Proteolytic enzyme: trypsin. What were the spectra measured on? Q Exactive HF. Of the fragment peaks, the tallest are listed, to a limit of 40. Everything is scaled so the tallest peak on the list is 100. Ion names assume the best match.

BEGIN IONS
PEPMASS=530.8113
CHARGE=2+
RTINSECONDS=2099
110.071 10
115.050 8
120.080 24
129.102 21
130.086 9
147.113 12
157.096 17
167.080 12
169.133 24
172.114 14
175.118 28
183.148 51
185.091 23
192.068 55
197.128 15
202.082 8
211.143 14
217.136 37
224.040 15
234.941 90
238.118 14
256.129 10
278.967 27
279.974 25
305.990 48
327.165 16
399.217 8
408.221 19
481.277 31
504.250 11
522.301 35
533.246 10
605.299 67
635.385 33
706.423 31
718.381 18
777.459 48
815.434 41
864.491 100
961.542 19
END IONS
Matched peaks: {"175.118": "y1", "522.301": "y4", "635.385": "y5", "706.423": "y6", "777.459": "y7", "864.491": "y8", "961.542": "y9", "481.277": "y9 2+", "197.128": "b2", "408.221": "b5-H2O", "169.133": "a2", "238.118": "int PSA-H2O", "256.129": "int PSA", "327.165": "int PSAA"}
Top hit: VPSAALYIAR, 99%
PTMs: none
Chemical formula: C49H81N13O13
Calculated monoisotopic mass: 1059.6077 Da
Intensity explained: 39%
Cleavages seen: 7 of 9
Order not fixed by the main ion series: Y7-A9